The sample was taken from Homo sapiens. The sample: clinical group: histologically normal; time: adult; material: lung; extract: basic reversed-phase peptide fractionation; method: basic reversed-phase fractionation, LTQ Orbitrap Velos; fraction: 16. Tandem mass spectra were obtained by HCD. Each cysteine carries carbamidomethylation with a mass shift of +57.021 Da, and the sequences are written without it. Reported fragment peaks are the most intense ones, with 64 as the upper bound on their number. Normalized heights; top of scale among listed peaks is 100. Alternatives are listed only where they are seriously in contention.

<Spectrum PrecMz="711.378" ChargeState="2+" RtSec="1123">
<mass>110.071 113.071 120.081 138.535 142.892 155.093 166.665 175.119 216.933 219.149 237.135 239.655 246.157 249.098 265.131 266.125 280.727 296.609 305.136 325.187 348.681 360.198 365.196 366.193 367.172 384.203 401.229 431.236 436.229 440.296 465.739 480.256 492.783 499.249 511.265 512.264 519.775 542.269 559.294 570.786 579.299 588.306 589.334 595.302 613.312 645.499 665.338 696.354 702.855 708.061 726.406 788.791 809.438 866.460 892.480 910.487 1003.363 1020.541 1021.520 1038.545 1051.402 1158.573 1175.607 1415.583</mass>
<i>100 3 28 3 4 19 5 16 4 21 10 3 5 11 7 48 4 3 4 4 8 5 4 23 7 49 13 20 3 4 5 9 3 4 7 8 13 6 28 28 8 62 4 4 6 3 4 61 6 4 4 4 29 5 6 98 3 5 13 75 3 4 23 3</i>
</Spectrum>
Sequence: FVHQTLHQANAR (very strong, 99%)
PTMs: none; Calculated monoisotopic mass: 1420.7324 Da; Matched intensity: 82%; Cleavages seen: 10 of 11; From protein: Cytoplasmic dynein 1 heavy chain 1 (DYNC1H1, Q14204); Location: 3149-3160; Measured neutral mass: 1420.741 Da; Order taken from the database: F1-V2
Fragment matches: 175.119 = y1, 246.157 = y2, 360.198 = y3, 431.236 = y4, 559.294 = y5, 696.354 = y6, 348.681 = y6^2, 809.438 = y7, 910.487 = y8, 1038.545 = y9, 519.775 = y9^2, 1175.607 = y10, 588.306 = y10^2, 384.203 = b3, 512.264 = b4, 613.312 = b5, 542.269 = y5-NH3, 892.480 = y8-H2O, 1020.541 = y9-H2O, 1021.520 = y9-NH3, 511.265 = y9-NH3^2, 579.299 = y10-H2O^2, 366.193 = b3-H2O, 595.302 = b5-H2O, 1158.573 = b10-H2O, 219.149 = a2, 702.855 = precursor-NH3^2, 237.135 = internal-VH, 266.125 = internal-HQ, 365.196 = internal-VHQ, 367.172 = internal-HQT, 480.256 = internal-HQTL, 110.071 = imm. H, 120.081 = imm. F